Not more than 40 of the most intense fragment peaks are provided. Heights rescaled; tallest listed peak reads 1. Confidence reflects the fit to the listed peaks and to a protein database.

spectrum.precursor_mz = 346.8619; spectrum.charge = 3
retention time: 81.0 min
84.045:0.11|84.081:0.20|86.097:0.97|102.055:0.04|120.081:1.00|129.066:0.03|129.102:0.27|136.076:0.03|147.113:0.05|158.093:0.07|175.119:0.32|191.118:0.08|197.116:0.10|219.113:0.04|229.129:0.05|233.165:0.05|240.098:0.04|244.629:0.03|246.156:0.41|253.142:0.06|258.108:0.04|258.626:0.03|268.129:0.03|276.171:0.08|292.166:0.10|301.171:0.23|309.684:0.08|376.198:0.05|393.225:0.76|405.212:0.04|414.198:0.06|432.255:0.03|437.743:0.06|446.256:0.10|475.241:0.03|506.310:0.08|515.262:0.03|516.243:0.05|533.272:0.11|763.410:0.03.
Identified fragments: y1+ +R at 175.12; y2+ +A at 246.16; y3+ +F at 393.23; y3++ at 197.12; y4+ +I at 506.31; y6+ +EQ at 763.41; y7++ +K at 446.26; b2+ +FK at 276.17; b3+ +E at 405.21; b4+ +Q at 533.27; y1-NH3+ at 158.09; y2-NH3+ at 229.13; y3-NH3+ at 376.20; y7-NH3++ at 437.74; b4-H2O+ at 515.26; b4-NH3+ at 516.24; b4-NH3++ at 258.63; int FA-CO at 191.12; int FA at 219.11; int EQ-H2O at 240.10; int EQ at 258.11; imm(E-H2O) at 84.05; imm(K-NH3) at 84.08; imm(L/I) at 86.10; imm(E) at 102.06; imm(F) at 120.08
Candidate: FKEQIFAR (confidence 99%)
Chemical formula: C49H75N13O12
Theoretical neutral mass: 1037.5658 Da
Share of listed intensity explained: 82%

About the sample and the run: The sample derives from Drosophila melanogaster. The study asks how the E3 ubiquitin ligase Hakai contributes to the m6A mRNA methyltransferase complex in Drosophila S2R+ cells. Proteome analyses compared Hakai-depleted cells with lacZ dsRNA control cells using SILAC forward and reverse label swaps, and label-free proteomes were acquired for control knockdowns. Sample conditions: strain: S2R+; material: cells; genotype: control knockdown (lacZ dsRNA). The digestion used trypsin. Tandem mass spectra were obtained on Q Exactive Plus by means of HCD fragmentation.